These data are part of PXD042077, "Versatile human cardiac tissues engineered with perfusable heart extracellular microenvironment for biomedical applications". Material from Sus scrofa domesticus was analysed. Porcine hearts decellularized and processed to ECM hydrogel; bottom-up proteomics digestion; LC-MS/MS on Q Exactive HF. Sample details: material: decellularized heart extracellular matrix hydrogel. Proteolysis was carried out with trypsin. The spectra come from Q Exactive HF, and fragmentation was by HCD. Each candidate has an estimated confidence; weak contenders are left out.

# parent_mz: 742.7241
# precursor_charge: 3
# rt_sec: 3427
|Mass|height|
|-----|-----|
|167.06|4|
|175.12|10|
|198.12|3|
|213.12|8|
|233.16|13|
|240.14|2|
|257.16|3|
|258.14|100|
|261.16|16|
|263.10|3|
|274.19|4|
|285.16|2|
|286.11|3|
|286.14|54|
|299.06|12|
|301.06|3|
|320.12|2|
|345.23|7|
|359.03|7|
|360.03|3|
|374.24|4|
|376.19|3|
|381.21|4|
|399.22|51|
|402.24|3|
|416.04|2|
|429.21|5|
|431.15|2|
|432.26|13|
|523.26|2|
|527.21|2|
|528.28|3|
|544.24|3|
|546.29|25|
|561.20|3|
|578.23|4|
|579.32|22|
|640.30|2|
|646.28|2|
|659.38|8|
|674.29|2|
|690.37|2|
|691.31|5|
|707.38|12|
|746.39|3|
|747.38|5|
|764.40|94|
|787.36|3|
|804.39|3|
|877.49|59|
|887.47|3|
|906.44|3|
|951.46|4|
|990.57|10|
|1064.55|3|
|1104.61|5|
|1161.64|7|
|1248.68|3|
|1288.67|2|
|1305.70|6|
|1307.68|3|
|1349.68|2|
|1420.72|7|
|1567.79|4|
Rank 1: (cam)-DILFLFDGSGNLLGQFSAVR
How sure: 70%
Measured neutral mass: 2225.150 Da
Fragment annotation:
a2 258.14
y7 764.40
y8 877.49
b2 286.14
b3 399.22
b4 546.29
y5 579.32
int(LF) 261.16
y4 432.26
int(LF-CO) 233.16
y6 707.38
y1 175.12
y9 990.57
b5 659.38
y11 1161.64
y14 1420.72
y3 345.23
y13 1305.70
y7-NH3 747.38
y2 274.19
int(ILF) 374.24
b3-H2O 381.21
y15 1567.79
b4-H2O 528.28
y12 1248.68
y7-H2O 746.39
y2-NH3 257.16
int(FD) 263.10
int(LFD) 376.19
int(FDG) 320.12
y13-NH3 1288.67
int(GNL) 285.16
b12 1349.68